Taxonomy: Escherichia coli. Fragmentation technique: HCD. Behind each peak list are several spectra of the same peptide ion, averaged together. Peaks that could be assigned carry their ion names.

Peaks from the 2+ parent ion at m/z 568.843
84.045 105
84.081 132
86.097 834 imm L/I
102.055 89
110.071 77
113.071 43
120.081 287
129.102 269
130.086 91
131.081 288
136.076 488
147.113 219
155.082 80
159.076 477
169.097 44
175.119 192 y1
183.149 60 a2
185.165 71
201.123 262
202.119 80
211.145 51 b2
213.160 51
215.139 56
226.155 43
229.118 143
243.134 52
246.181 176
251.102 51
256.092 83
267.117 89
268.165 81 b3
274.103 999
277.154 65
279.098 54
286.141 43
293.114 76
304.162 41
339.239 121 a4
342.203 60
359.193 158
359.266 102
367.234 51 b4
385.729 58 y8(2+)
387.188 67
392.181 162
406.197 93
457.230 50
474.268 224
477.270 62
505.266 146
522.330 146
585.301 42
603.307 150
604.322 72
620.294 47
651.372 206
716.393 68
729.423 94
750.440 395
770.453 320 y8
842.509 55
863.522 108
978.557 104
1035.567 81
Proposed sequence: LPGVPLLASGGR (confidence 0.90)
Modified residues: none | Formula: C51H89N15O14 | Calculated monoisotopic mass: 1135.6713 Da | Intensity explained: 18% | Bonds covered: 4 of 11 | Residues the ladder does not order: L1-P2, P5-G11